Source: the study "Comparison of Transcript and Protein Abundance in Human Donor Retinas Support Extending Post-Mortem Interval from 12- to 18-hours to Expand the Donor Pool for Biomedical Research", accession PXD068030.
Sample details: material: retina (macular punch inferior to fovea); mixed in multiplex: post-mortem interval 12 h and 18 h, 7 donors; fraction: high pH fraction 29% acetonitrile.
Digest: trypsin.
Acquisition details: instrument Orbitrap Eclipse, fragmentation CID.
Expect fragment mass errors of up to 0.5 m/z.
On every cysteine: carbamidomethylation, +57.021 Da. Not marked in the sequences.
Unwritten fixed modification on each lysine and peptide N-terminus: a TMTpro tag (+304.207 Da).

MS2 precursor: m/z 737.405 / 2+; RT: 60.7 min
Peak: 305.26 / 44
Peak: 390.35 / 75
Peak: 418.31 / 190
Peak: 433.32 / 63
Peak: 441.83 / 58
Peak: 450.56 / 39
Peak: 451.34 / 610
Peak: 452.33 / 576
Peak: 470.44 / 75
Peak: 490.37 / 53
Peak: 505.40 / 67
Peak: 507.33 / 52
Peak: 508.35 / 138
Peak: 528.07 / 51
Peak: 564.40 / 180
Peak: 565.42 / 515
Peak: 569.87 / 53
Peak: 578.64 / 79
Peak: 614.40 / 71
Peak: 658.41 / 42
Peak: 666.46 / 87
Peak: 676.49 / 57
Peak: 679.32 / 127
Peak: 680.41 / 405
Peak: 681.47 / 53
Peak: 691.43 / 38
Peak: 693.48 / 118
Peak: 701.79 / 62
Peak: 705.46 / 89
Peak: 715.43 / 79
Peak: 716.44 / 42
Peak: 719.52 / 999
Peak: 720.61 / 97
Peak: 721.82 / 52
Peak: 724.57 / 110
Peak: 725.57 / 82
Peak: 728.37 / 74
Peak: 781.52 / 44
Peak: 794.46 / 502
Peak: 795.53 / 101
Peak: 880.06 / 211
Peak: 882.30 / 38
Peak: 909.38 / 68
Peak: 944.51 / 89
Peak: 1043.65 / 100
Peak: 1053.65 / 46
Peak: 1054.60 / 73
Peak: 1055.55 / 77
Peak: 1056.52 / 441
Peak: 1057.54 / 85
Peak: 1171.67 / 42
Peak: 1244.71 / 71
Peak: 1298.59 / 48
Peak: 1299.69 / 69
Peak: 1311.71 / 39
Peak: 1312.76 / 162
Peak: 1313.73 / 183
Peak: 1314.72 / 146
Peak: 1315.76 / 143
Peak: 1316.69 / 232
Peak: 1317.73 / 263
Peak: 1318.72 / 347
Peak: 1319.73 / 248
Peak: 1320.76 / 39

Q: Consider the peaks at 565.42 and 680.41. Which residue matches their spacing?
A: They sit 114.99 apart, and that matches aspartate (D) (residue mass 115.03).

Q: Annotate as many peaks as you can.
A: 693.48 (y6); 794.46 (y7 +T); 909.38 (y8 +D); 1056.52 (y9 +F); 418.31 (b1 +I); 565.42 (b2 +F); 680.41 (b3 +D); 781.52 (b4 +T); 944.51 (b5 +Y); 1043.65 (b6 +V); 1171.67 (b8 +GA); 1299.69 (b9 +Q); 390.35 (a1); 681.47 (b3 iso1); 795.53 (y7 iso1); 1057.54 (y9 iso1)

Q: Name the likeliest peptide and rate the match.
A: IFDTYVGAQR
Est. probability: 0.99